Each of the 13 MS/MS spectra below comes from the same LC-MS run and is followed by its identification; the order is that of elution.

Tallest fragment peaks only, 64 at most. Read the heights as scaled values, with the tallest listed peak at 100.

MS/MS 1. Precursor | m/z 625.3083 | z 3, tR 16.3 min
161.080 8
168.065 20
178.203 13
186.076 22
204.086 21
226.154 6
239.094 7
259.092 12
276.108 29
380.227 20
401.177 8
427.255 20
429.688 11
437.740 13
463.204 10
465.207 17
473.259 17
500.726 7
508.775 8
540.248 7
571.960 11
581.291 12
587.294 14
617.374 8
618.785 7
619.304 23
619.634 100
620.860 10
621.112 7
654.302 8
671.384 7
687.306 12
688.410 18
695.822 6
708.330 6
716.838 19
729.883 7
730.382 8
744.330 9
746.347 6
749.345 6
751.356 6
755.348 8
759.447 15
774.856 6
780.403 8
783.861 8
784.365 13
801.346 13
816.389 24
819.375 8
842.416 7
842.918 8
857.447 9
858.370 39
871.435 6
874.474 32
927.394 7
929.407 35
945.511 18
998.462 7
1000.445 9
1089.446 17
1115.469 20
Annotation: 380.227 -> y7++, 401.177 -> b9++, 429.688 -> b10++, 437.740 -> y8++, 465.207 -> b11++, 473.259 -> y9++, 500.726 -> b12++, 508.775 -> y10++, 540.248 -> b6-H2O+, 617.374 -> y5+, 619.304 -> p-H2O+++, 619.634 -> p-NH3+++, 671.384 -> y6-NH3+, 687.306 -> b7+, 688.410 -> y6+, 744.330 -> b8+, 759.447 -> y7+, 801.346 -> b9+, 857.447 -> y8-NH3+, 858.370 -> b10+, 871.435 -> b19++, 874.474 -> y8+, 929.407 -> b11+, 945.511 -> y9+, 1000.445 -> b12+, 1115.469 -> b13+
Candidate: [+42.0106]-GSRAGSEGGGAADAAKRSLN - confident, 99%
Cleavages seen: 10 of 19 | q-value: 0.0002

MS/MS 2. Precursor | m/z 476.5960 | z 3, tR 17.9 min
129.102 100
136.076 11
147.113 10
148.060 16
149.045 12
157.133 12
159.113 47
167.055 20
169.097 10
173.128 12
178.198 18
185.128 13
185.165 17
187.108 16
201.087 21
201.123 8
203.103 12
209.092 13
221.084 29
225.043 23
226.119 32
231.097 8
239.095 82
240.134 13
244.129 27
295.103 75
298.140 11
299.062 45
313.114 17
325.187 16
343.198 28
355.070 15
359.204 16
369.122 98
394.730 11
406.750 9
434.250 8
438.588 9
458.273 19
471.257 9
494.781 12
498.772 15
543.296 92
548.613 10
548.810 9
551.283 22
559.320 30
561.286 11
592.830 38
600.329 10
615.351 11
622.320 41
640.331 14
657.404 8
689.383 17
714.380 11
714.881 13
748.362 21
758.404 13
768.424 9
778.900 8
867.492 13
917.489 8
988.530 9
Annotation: 201.087 -> y2-H2O+, 226.119 -> b2-H2O+, 244.129 -> b2+, 298.140 -> int(PAE), 325.187 -> b3-H2O+, 343.198 -> b3+, 394.730 -> y7++, 434.250 -> b8++, 543.296 -> y10++, 561.286 -> y5+, 592.830 -> y11++, 622.320 -> b6-H2O+, 640.331 -> b6+, 689.383 -> y6+, 867.492 -> b8+, 917.489 -> y8+, 988.530 -> y9+
Candidate: DKVPAEVKDKVEA - confident, 99%
Cleavages seen: 7 of 12 | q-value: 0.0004

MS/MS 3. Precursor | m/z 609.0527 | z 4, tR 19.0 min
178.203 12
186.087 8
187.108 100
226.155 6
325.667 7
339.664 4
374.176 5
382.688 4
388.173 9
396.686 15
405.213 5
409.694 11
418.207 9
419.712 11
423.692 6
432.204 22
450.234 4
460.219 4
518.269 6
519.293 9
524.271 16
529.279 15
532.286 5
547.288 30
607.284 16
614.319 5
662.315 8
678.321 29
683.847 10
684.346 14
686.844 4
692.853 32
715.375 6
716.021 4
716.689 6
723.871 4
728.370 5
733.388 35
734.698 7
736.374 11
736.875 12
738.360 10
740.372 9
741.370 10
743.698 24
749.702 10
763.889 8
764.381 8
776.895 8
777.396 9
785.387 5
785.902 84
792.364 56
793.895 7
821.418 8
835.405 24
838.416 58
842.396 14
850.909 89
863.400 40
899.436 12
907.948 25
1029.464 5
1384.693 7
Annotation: 186.087 -> int(AN), 187.108 -> y2+, 226.155 -> int(PK), 339.664 -> b6++, 388.173 -> b7-NH3++, 396.686 -> b7++, 423.692 -> b8-NH3++, 432.204 -> b8++, 450.234 -> int(KYGT), 524.271 -> y15+++, 547.288 -> int(PKYGT), 607.284 -> b5+, 678.321 -> b6+, 686.844 -> b13++, 715.375 -> y7-H2O+, 716.021 -> b20+++, 728.370 -> y14-H2O++, 733.388 -> y7+, 736.374 -> b14++, 736.875 -> b14++ M+1, 749.702 -> b21+++, 776.895 -> y15-H2O++, 777.396 -> y15-NH3++, 785.902 -> y15++, 792.364 -> b7+, 821.418 -> y16++, 835.405 -> a8+, 842.396 -> b16-NH3++, 850.909 -> b16++, 863.400 -> b8+, 899.436 -> b17++
Candidate: TREGYANAPGQRAVNDPKYGTPA - fairly confident, 90%
Cleavages seen: 10 of 22 | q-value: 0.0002

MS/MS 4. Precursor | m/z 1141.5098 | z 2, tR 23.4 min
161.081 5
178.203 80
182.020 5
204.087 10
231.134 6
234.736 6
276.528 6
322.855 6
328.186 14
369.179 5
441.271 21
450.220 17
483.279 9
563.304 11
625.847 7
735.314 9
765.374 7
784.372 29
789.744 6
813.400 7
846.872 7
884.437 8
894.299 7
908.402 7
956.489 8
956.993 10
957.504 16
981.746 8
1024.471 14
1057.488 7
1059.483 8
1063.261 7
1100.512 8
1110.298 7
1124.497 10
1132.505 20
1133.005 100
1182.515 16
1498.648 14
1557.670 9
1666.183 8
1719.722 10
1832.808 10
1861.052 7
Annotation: 450.220 -> y4+, 563.304 -> y5+, 735.314 -> b15++, 784.372 -> b8+, 813.400 -> y7+, 884.437 -> y8+, 908.402 -> b18-NH3++, 1024.471 -> b20++, 1059.483 -> b21-NH3++, 1100.512 -> y10+, 1132.505 -> p-H2O++, 1133.005 -> p-NH3++, 1182.515 -> b12+, 1498.648 -> y14+, 1719.722 -> b17+, 1832.808 -> b18+
Candidate: QAREGNGAPGEDSEASYLKSSE - fairly confident, 90%
Cleavages seen: 7 of 21 | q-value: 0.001

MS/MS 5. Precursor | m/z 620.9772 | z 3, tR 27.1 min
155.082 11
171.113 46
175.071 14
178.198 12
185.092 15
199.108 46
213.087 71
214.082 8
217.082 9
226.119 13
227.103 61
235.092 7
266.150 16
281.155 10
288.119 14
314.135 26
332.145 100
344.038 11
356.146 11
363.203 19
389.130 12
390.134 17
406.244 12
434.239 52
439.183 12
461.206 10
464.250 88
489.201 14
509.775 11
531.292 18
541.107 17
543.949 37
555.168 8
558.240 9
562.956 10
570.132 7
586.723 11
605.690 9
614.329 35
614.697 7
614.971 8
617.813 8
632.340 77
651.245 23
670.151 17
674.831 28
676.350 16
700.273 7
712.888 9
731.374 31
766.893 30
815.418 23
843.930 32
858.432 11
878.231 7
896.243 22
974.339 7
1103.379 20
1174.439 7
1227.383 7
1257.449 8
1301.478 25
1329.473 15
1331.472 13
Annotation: 175.071 -> b2+, 214.082 -> b3-H2O+, 509.775 -> y9++, 543.949 -> y15+++, 562.956 -> y16+++, 614.971 -> p-H2O+++, 617.813 -> y11++, 674.831 -> y12++, 676.350 -> y6+, 731.374 -> y13++, 766.893 -> y14++, 815.418 -> y15++, 843.930 -> y16++
Candidate: SSGPAINTDDKVATKIED - fairly confident, 90%
Cleavages seen: 8 of 17 | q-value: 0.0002

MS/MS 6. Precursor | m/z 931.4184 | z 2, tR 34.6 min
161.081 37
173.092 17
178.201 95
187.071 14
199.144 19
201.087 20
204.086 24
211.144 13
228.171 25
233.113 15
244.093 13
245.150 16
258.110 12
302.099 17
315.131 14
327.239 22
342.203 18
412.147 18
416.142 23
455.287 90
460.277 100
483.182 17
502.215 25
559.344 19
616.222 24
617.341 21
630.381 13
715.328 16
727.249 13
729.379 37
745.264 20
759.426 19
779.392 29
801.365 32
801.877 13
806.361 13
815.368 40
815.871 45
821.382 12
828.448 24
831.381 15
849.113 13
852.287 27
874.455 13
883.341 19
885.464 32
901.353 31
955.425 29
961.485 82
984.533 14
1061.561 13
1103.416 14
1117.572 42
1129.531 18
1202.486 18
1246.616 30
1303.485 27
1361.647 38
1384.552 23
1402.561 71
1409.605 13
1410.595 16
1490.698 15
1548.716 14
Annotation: 173.092 -> a2+, 187.071 -> int(EG), 199.144 -> int(VV), 201.087 -> b2+, 228.171 -> int(VK), 233.113 -> y2+, 244.093 -> int(EGG), 258.110 -> b3+, 302.099 -> int(GED), 315.131 -> b4+, 327.239 -> int(VKV), 460.277 -> y4+, 483.182 -> b6-H2O+, 559.344 -> y5+, 616.222 -> b7+, 630.381 -> y6+, 727.249 -> b8-H2O+, 745.264 -> b8+, 759.426 -> y7+, 806.361 -> b17-H2O++, 815.368 -> b17++, 815.871 -> b17++ M+1, 831.381 -> y17++, 874.455 -> y8+, 883.341 -> b10-H2O+, 901.353 -> b10+, 961.485 -> y9+, 1103.416 -> b12+, 1117.572 -> y11+, 1246.616 -> y12+, 1303.485 -> b14+, 1361.647 -> y13+, 1384.552 -> b15-H2O+, 1402.561 -> b15+, 1490.698 -> y14+
Candidate: AEGGGEDEGVSDEAVKVVD - confident, 99%
Cleavages seen: 14 of 18 | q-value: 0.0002

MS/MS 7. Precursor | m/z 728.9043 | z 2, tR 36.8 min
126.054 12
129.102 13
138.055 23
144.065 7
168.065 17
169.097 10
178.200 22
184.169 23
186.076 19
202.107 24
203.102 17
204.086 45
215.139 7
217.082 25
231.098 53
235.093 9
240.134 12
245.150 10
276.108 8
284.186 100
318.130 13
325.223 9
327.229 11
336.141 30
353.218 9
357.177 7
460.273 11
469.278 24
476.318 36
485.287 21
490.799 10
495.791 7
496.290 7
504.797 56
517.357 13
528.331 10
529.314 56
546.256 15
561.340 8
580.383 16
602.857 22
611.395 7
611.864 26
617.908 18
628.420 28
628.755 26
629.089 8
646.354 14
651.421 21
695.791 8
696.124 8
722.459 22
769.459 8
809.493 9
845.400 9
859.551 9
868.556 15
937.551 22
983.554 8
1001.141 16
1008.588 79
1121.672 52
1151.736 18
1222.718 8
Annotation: 169.097 -> b2+, 217.082 -> y2-H2O+, 235.093 -> y2+, 240.134 -> b3+, 318.130 -> y3-H2O+, 325.223 -> a4+, 336.141 -> y3+, 353.218 -> b4+, 460.273 -> b10-H2O++, 469.278 -> b10++, 495.791 -> b11-H2O++, 496.290 -> b11-H2O++ M+1, 504.797 -> b11++, 561.340 -> b12++, 580.383 -> b6+, 602.857 -> b13-H2O++, 611.864 -> b13++, 651.421 -> b7+, 722.459 -> b8+, 809.493 -> b9+, 937.551 -> b10+, 1008.588 -> b11+, 1121.672 -> b12+, 1222.718 -> b13+
Candidate: APALKVAASQAITES - confident, 99%
Cleavages seen: 11 of 14 | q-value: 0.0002

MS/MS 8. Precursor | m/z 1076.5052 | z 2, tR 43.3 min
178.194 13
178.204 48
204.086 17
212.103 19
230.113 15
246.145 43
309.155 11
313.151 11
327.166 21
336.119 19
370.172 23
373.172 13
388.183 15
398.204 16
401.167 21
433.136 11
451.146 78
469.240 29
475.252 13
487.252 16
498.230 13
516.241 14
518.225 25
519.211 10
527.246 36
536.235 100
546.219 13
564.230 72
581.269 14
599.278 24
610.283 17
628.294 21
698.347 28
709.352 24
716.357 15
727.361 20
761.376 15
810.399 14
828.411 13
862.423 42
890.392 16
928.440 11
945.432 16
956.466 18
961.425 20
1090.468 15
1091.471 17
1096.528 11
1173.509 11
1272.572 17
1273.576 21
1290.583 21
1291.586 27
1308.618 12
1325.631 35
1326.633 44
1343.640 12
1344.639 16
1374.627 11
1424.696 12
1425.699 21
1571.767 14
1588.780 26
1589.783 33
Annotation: 246.145 -> y2+, 309.155 -> int(PTQ-H2O), 327.166 -> int(PTQ), 336.119 -> b3+, 388.183 -> int(TQGT), 398.204 -> int(PTQA), 401.167 -> int(GDDI), 433.136 -> b4-H2O+, 451.146 -> b4+, 475.252 -> y4+, 527.246 -> int(PTQAE), 536.235 -> a5+, 546.219 -> b5-H2O+, 564.230 -> b5+, 628.294 -> int(PTQAET), 761.376 -> y7+, 862.423 -> y8+, 890.392 -> b8+, 961.425 -> b9+, 1090.468 -> b10+, 1091.471 -> b10+ M+1, 1173.509 -> b11-H2O+, 1272.572 -> b12-H2O+, 1273.576 -> b12-H2O+ M+1, 1290.583 -> b12+, 1291.586 -> b12+ M+1, 1571.767 -> y15-NH3+, 1588.780 -> y15+, 1589.783 -> y15+ M+1
Candidate: YGDDIPTQAETVTQGTQTVQ - confident, 99%
Cleavages seen: 10 of 19 | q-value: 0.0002

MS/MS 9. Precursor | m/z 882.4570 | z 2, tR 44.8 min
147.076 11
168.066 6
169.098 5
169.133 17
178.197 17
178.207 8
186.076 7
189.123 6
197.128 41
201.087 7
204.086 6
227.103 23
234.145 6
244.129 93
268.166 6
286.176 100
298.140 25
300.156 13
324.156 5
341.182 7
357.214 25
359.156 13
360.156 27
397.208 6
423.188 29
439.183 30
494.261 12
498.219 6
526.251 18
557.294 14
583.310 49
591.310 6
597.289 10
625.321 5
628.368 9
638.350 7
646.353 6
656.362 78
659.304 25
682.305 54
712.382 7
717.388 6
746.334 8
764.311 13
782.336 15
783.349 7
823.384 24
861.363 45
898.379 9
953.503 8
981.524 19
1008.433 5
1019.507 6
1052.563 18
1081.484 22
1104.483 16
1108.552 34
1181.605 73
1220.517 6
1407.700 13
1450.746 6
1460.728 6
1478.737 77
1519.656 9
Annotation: 169.098 -> int(AP), 169.133 -> int(VP-CO), 189.123 -> y2+, 197.128 -> int(VP), 201.087 -> int(EA), 227.103 -> int(PE), 268.166 -> y3-H2O+, 286.176 -> y3+, 298.140 -> int(AEP), 300.156 -> int(AEV), 357.214 -> y4+, 397.208 -> int(PEVA), 494.261 -> int(PEAPV), 526.251 -> int(PEVAE), 557.294 -> b5+, 583.310 -> y6+, 591.310 -> b11++, 628.368 -> a6+, 638.350 -> b6-H2O+, 656.362 -> b6+, 981.524 -> b9+, 1052.563 -> b10+, 1108.552 -> y11+, 1181.605 -> b11+, 1407.700 -> b13+, 1450.746 -> a14+, 1460.728 -> b14-H2O+, 1478.737 -> b14+
Candidate: KEAEVVPEVAEPEAPVA - confident, 99%
Cleavages seen: 8 of 16 | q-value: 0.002

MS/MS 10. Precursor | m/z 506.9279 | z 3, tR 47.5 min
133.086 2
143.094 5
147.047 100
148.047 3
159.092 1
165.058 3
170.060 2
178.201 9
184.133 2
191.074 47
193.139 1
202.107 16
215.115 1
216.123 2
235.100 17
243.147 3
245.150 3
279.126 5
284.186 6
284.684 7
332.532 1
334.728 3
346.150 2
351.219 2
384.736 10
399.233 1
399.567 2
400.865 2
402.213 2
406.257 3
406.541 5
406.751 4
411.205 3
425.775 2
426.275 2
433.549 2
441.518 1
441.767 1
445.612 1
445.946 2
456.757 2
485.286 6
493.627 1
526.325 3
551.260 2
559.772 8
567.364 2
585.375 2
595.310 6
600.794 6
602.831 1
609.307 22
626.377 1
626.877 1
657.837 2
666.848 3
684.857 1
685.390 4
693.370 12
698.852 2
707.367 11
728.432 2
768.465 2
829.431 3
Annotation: 159.092 -> imm W, 551.260 -> b8-NH3++, 559.772 -> b8++, 600.794 -> b9-NH3++, 609.307 -> b9++, 657.837 -> b10++, 666.848 -> y11++, 698.852 -> b11-NH3++, 707.367 -> b11++
Candidate: WEREDFVRVPVS - fairly confident, 90%
Cleavages seen: 5 of 11 | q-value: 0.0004

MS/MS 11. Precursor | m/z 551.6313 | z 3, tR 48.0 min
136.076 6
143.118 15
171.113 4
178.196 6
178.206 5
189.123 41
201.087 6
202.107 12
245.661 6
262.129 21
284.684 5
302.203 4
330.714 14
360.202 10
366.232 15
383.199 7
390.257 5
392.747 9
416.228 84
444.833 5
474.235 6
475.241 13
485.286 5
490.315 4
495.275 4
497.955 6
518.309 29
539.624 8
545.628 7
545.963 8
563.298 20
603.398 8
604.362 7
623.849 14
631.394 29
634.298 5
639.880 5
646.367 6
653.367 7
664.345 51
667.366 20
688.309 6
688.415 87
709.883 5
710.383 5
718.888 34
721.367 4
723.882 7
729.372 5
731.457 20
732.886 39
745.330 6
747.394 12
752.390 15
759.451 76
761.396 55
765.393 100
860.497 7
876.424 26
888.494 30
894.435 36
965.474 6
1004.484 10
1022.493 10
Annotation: 136.076 -> imm Y, 171.113 -> y2-H2O+, 189.123 -> y2+, 201.087 -> int(AE), 383.199 -> y7++, 474.235 -> y9-H2O++, 490.315 -> a4+, 495.275 -> b9++, 518.309 -> b4+, 545.628 -> p-H2O+++, 545.963 -> p-H2O+++ M+1, 563.298 -> y5+, 603.398 -> a5+, 623.849 -> b11++, 631.394 -> b5+, 664.345 -> y6+, 667.366 -> b12++, 688.415 -> b6+, 723.882 -> b13-H2O++, 731.457 -> a7+, 732.886 -> b13++, 752.390 -> b14-H2O++, 759.451 -> b7+, 761.396 -> b14++, 765.393 -> y7+, 860.497 -> a8+, 876.424 -> y8-H2O+, 888.494 -> b8+, 894.435 -> y8+, 965.474 -> y9+, 1004.484 -> y10-H2O+, 1022.493 -> y10+
Candidate: VRVYLGAETTRSMGL - confident, 99%
Cleavages seen: 11 of 14 | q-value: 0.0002

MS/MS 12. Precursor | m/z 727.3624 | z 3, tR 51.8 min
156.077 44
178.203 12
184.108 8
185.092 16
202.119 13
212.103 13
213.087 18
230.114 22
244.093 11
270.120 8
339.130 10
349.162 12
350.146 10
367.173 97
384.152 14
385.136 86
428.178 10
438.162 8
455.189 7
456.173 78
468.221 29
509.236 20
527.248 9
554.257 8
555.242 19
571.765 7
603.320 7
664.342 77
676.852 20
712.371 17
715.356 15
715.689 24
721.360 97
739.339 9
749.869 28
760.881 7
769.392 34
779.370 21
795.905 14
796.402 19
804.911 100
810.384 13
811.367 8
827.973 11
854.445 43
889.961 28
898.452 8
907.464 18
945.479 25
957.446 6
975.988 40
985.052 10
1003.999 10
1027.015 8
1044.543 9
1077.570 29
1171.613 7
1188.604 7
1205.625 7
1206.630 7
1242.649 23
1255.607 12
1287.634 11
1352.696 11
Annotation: 156.077 -> y1+, 202.119 -> a2+, 212.103 -> b2-H2O+, 213.087 -> b2-NH3+, 230.114 -> b2+, 244.093 -> int(GDA), 270.120 -> y2+, 349.162 -> y3-H2O+, 350.146 -> y3-NH3+, 367.173 -> y3+, 384.152 -> b4-H2O+, 385.136 -> b4-NH3+, 455.189 -> b5-H2O+, 456.173 -> b5-NH3+, 468.221 -> y4+, 554.257 -> b6-H2O+, 555.242 -> b6-NH3+, 603.320 -> y11++, 664.342 -> y6+, 676.852 -> y12++, 712.371 -> y13++, 721.360 -> p-H2O+++, 739.339 -> b8-H2O+, 749.869 -> b15-H2O++, 760.881 -> y14-NH3++, 769.392 -> y14++, 779.370 -> y7+, 795.905 -> y15-H2O++, 796.402 -> y15-NH3++, 804.911 -> y15++, 811.367 -> b9-NH3+, 854.445 -> y16++, 889.961 -> y17++, 898.452 -> b18-H2O++, 907.464 -> y8+, 957.446 -> b10-H2O+, 975.988 -> y19++, 1003.999 -> b20-H2O++, 1077.570 -> y10+, 1188.604 -> y11-NH3+, 1205.625 -> y11+, 1206.630 -> y11+ M+1, 1255.607 -> b13-H2O+, 1352.696 -> y12+
Candidate: QTGDAVANAFQGLKDPVTPNH - confident, 99%
Cleavages seen: 16 of 20 | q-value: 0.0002

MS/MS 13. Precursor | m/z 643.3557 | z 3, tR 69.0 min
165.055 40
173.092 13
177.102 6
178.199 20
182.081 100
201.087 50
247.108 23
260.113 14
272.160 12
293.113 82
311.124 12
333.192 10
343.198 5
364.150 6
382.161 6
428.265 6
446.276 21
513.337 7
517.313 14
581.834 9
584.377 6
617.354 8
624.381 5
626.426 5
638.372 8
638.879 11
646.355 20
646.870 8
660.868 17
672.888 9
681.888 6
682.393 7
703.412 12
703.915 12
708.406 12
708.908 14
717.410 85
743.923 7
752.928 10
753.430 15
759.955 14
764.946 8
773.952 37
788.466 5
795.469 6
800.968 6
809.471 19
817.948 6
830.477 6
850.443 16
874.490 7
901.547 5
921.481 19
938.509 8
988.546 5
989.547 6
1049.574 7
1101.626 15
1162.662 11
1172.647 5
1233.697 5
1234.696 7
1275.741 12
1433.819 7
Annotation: 173.092 -> int(AE-CO), 177.102 -> a2+, 182.081 -> y1+, 201.087 -> int(AE), 272.160 -> int(ISA), 293.113 -> y2-H2O+, 311.124 -> y2+, 333.192 -> b3+, 343.198 -> int(SAIA), 364.150 -> y3-H2O+, 382.161 -> y3+, 428.265 -> b4-H2O+, 446.276 -> b4+, 517.313 -> b5+, 581.834 -> b11++, 638.372 -> b12++, 638.879 -> b12++ M+1, 646.355 -> b6+, 672.888 -> b13-H2O++, 681.888 -> b13++, 682.393 -> b13++ M+1, 708.406 -> b14-H2O++, 708.908 -> b14-H2O++ M+1, 717.410 -> b14++, 764.946 -> b15-H2O++, 773.952 -> b15++, 809.471 -> b16++, 850.443 -> b8+, 921.481 -> b9+, 1049.574 -> b10+, 1162.662 -> b11+, 1275.741 -> b12+, 1433.819 -> b14+
Candidate: GFKIAEGFAKIISAIAEY - confident, 99%
Cleavages seen: 14 of 17 | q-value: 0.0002

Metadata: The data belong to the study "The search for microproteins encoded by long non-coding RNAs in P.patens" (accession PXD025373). This sample is of Physcomitrium patens origin. Peptidomic mass spectrometry of the moss Physcomitrella patens was used to validate translation of small open reading frames predicted in long non-coding RNAs. Conditions of this sample: material: gametophore; extract: endogenous peptides. These peptides were analyzed without prior protease digestion. Measured on Q Exactive HF (HCD).